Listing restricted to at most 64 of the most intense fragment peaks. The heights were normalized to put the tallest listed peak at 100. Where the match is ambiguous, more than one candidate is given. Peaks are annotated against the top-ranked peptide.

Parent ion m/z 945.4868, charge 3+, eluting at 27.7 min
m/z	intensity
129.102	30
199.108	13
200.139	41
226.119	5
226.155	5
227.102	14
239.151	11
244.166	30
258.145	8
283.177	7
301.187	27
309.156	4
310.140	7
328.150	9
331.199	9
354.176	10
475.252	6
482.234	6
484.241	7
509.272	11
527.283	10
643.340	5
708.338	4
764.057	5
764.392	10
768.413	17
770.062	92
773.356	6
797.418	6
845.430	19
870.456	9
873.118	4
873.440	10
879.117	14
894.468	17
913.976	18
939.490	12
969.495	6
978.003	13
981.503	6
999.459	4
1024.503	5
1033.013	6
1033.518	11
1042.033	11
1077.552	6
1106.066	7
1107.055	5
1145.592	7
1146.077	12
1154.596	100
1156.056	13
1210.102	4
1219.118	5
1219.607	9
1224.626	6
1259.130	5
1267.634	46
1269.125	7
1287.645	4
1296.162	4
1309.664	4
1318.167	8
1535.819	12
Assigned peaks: y2 (244.166) | y3 (331.199) | y5 (475.252) | y7 (643.340) | y9 (797.418) | y10 (894.468) | y11 (981.503) | y13 (1224.626) | y16 (1535.819) | y16(2+) (768.413) | y18(2+) (870.456) | y19(2+) (913.976) | y20(2+) (978.003) | y21(2+) (1042.033) | y22(2+) (1077.552) | y23(2+) (1106.066) | y24(2+) (1154.596) | y25(2+) (1219.118) | y26(2+) (1267.634) | y26(3+) (845.430) | y27(2+) (1318.167) | b2 (200.139) | b3 (301.187) | b5 (527.283) | y1-18 (129.102) | y2-18 (226.155) | y20-17(2+) (969.495) | y21-17(2+) (1033.518) | y24-18(2+) (1145.592) | y24-17(2+) (1146.077) | y25-18(2+) (1210.102) | y26-17(2+) (1259.130) | b3-18 (283.177) | b5-18 (509.272) | b27-17(2+) (1287.645) | parent-18(3+) (939.490) | int. TP (199.108) | int. PGA (226.119) | int. PE (227.102) | int. TPE-18 (310.140) | int. TPE (328.150) | int. PGAQ (354.176) | int. PGAQQ (482.234)
Candidate: AKTPEPGAQQSGFPTLSRSPPGPAGSSPK (confidence 0.99)
Cleavages seen: 19 of 28 | Residues the ladder does not order: A1-K2, G12-F13, P14-L16, S17-R18, P21-G22, P23-A24, G25-S26, P28-K29

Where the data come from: The sample: run type: standard. The experiment used HCD for fragmentation. Material: synthetic peptides.